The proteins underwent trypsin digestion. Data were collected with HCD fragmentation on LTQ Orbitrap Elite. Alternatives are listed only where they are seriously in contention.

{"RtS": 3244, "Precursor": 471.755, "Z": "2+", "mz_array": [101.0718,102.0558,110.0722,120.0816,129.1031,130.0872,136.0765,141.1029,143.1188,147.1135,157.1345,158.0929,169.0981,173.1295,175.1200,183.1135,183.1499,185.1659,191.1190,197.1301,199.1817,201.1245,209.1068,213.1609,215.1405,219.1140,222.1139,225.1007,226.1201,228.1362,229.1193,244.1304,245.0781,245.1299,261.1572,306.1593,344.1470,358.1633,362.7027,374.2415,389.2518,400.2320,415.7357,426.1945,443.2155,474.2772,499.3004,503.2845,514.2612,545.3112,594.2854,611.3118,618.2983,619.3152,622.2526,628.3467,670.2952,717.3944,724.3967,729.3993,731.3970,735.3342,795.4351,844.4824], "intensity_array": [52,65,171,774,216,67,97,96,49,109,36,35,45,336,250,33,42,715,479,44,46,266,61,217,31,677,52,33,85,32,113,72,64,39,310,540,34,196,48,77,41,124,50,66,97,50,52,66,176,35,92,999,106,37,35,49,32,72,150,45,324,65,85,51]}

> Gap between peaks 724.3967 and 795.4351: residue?
The gap is 71.0384, which matches alanine (A), residue mass 71.0371.

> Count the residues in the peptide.
Residues: 8.

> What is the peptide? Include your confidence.
FALPAHMR
P(correct): 0.99

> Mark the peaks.
110.0722,imm. H
120.0816,imm. F
141.1029,internal PA-28
158.0929,y1-17
169.0981,internal PA
175.1200,y1
191.1190,a2
219.1140,b2
306.1593,y2
362.7027,y6(2+)
426.1945,y3-17
514.2612,y4
594.2854,y5-17
611.3118,y5
724.3967,y6
795.4351,y7
Probable co-eluting peptide: VIIDEINK [z=2] - y1 147.1135, b2 213.1609, y2 261.1572, y3 374.2415, y4 503.2845, y6 731.3970, y7 844.4824